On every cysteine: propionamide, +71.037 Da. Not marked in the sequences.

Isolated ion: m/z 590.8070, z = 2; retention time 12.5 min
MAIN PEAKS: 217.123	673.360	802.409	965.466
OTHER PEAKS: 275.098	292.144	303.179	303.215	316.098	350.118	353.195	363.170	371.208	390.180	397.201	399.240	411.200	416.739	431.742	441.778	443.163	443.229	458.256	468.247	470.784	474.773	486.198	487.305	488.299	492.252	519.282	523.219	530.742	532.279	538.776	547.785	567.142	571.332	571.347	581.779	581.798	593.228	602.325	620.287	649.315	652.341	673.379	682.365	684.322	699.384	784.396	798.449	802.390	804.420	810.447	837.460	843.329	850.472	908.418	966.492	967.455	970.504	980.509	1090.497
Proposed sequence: SKYEADAIQR
Certainty: very high
Modifications: none; Calculated monoisotopic mass: 1179.5884 Da; Precursor error: +9.3 ppm; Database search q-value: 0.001; From protein: Myosin-7B (MYH7B, A7E2Y1); Protein positions: 1422-1431; Species: Homo sapiens; Observed mass: 1179.599 Da; Order not fixed by the main ion series: S1-K2, A7-I8, Q9-R10
Ion assignments: 965.466 -> y8 | 802.409 -> y7 | 673.360 -> y6 | 602.325 -> y5 | 487.305 -> y4 | 581.798 -> precursor-H2O^2+ | 303.179 -> y2 | 538.776 -> y9-NH3^2+ | 784.396 -> y7-H2O | 399.240 -> y3-NH3

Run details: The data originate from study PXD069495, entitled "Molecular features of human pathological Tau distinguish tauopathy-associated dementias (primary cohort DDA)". Source species: Homo sapiens. Experimental condition: material: cerebral cortex; clinical group: Alzheimer disease; extract: sarkosyl-insoluble fraction. Digested with trypsin. Acquisition was done on timsTOF Pro.